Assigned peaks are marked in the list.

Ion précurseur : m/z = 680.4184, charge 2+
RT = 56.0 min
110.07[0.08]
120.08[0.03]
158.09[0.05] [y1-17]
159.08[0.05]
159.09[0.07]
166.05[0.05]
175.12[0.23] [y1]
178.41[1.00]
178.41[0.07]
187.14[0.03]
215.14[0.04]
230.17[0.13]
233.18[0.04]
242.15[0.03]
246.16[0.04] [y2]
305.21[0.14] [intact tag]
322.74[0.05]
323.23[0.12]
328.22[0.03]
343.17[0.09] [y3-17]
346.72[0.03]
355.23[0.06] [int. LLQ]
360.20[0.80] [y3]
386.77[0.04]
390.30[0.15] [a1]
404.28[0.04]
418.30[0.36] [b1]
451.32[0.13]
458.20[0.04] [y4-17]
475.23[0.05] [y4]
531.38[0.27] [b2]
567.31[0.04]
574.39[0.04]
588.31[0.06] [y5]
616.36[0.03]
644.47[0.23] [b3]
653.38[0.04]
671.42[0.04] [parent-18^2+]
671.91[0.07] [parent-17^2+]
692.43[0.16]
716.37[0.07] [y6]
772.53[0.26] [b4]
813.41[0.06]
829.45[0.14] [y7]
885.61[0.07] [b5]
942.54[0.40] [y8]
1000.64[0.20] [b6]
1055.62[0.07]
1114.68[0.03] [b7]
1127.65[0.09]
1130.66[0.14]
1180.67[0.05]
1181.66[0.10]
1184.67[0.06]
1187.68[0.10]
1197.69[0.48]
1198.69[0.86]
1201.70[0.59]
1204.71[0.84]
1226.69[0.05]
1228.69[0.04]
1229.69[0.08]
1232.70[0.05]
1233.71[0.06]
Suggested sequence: [TMTpro]-ILLQIDNAR (85%); [TMTpro]-LLLQIDNAR (15%)
Leucine and isoleucine cannot be told apart here.
Calculated monoisotopic mass: 1358.8206 Da; Share of listed intensity explained: 39%; Bonds covered: 8 of 8; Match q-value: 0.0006; Precursor neutral mass: 1358.822 Da; Cleavage: one end was not made by the enzyme; Order not shown by the fragments: none

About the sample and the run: Origin (species): Homo sapiens. Sample conditions: strain: HCT116; material: cell lysate; extract: soluble fraction after 48-58 °C heat gradient; multiplexed treatments: water control, O-acetyl-ADP-ribose, ADP-ribose, nicotinamide, NAD, AMP (1 mM each). The enzyme used for digestion was trypsin. Spectra were recorded on Orbitrap Fusion Lumos using HCD fragmentation.